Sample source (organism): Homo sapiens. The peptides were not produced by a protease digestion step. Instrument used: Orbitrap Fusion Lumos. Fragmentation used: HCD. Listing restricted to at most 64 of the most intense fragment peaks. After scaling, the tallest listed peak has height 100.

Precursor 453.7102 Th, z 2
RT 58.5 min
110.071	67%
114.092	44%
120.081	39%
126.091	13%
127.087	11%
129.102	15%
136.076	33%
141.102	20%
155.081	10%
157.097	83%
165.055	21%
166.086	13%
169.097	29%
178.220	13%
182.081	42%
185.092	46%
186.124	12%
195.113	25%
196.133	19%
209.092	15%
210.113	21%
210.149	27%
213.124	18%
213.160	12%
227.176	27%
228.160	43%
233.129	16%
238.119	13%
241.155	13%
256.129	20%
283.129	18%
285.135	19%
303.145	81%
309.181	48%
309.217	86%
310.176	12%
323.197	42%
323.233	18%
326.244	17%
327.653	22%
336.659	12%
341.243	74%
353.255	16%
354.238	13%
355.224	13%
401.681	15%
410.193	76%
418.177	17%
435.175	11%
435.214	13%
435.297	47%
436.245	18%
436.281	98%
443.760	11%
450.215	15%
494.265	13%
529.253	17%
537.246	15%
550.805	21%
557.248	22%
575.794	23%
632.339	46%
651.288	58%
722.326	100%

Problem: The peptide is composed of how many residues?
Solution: 8 residues in total.

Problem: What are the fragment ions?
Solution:
166.086 → y1
303.145 → y2
450.215 → y3
537.246 → y4
651.288 → y5
722.326 → y6
410.193 → y7++
185.092 → b2
256.129 → b3
285.135 → y2-H2O
401.681 → y7-NH3++
238.119 → b3-H2O
157.097 → a2
110.071 → H immonium
120.081 → F immonium

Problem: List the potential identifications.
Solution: SPANSFHF [99%]